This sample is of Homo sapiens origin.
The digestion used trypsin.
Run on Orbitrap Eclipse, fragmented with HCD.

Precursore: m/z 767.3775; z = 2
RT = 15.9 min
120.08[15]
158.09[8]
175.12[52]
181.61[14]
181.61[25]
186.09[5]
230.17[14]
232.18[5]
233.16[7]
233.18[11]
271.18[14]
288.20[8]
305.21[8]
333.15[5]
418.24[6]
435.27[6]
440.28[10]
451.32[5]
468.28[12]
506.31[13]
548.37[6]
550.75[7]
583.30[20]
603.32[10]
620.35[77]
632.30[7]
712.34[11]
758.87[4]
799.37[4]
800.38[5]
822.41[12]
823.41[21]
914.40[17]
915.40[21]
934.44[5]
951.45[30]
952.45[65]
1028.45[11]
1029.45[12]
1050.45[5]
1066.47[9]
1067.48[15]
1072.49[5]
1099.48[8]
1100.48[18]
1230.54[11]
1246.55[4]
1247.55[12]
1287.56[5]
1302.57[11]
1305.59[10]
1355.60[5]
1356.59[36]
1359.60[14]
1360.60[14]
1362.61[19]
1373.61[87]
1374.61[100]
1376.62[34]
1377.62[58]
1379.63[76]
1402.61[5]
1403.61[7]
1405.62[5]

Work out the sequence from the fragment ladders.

The precursor has m/z 767.3775 and charge 2+, which gives a neutral mass of 1532.740 Da.

The y series goes from the C-terminus, and its starting value is water plus a proton (19.018):
y1 175.12: +156.10 = R
y2 288.20: +113.08 = L/I
y3 435.27: +147.07 = F
y4 506.31: +71.04 = A
y5 620.35: +114.04 = N
y7 822.41: +202.06 = a gap consistent with A + M, or D + S
y8 951.45: +129.04 = E
y9 1066.47: +115.02 = D
From the final y ion to the full peptide (MH+): 467.28 = Y with the terminal +304.21

b fragments, read from the N-terminus, starting with one proton (1.007):
b1 468.28: +467.27 = Y with the terminal +304.21
b2 583.30: +115.02 = D
b3 712.34: +129.04 = E
b4 799.37: +87.03 = S
b5 914.40: +115.03 = D
b6 1028.45: +114.05 = N
b7 1099.48: +71.03 = A
b8 1246.55: +147.07 = F
Last b ion to whole peptide (MH+, less water): 269.19 = a gap consistent with L/I + R

Match = [+304.2071]-YDESDNAFIR, mass (calc.) = 1532.743 Da. The ladders do not distinguish L from I.

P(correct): 99%
Assignments:
y1	175.12
y2	288.20
y3	435.27
y4	506.31
y5	620.35
y7	822.41
y8	951.45
y9	1066.47
b1	468.28
b2	583.30
b3	712.34
b4	799.37
b5	914.40
b6	1028.45
b7	1099.48
b8	1246.55
y1-NH3	158.09
y2-NH3	271.18
y3-NH3	418.24
y5-NH3	603.32
a1	440.28
NAF internal	333.15
F immonium	120.08
intact tag	305.21
b6 iso1	1029.45